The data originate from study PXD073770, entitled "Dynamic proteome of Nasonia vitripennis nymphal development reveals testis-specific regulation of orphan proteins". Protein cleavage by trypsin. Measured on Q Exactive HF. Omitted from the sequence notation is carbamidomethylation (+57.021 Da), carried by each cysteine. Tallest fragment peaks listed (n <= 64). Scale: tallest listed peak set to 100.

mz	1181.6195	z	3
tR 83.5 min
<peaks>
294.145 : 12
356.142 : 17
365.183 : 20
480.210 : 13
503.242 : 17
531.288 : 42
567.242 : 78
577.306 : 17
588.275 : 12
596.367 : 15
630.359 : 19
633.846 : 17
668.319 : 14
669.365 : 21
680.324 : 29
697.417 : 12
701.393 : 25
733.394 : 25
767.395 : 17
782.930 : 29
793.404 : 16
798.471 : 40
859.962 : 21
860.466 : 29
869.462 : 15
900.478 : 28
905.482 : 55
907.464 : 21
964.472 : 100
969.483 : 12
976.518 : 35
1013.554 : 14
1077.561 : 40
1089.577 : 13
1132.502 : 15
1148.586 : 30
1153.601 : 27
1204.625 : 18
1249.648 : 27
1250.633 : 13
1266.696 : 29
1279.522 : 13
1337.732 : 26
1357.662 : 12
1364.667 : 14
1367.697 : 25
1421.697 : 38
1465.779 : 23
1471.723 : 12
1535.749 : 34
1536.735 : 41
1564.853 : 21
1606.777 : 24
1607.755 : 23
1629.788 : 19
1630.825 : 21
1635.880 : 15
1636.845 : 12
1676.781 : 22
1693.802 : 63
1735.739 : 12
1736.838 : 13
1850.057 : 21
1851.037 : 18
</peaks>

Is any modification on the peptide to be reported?
Yes. Present: oxidation on M34.

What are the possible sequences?
  ALSKPVTTPEEIAQVATISANGDTAIGNLISDAM[+15.9949]K [very high]

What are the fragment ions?
* 294.145 = y2
* 365.183 = y3
* 480.210 = y4
* 567.242 = y5
* 680.324 = y6
* 793.404 = y7
* 907.464 = y8
* 964.472 = y9
* 1077.561 = y10
* 1148.586 = y11
* 1249.648 = y12
* 1364.667 = y13
* 1421.697 = y14
* 1535.749 = y15
* 1606.777 = y16
* 1693.802 = y17
* 596.367 = b6
* 697.417 = b7
* 798.471 = b8
* 1153.601 = b11
* 577.306 = b11++
* 1266.696 = b12
* 633.846 = b12++
* 1337.732 = b13
* 669.365 = b13++
* 1465.779 = b14
* 733.394 = b14++
* 1564.853 = b15
* 782.930 = b15++
* 1635.880 = b16
* 503.242 = y5-CH4SO
* 900.478 = y9-CH4SO
* 1013.554 = y10-CH4SO
* 1471.723 = y15-CH4SO
* 1676.781 = y17-NH3
* 859.962 = b17-H2O++
* 860.466 = b17-NH3++
* 356.142 = internal PEE
* 668.319 = internal PEEIAQ

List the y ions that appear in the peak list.
y2, y3, y4, y5, y6, y7, y8, y9, y10, y11, y12, y13, y14, y15, y16 and y17.

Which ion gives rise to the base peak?
Assignment for m/z 964.472: y9, i.e. the last 9 residues (GNLISDAMK), charge 1+.

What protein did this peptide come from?
Heat shock protein 60 (100114031, A0A7M7G1E7), residues 154 to 188.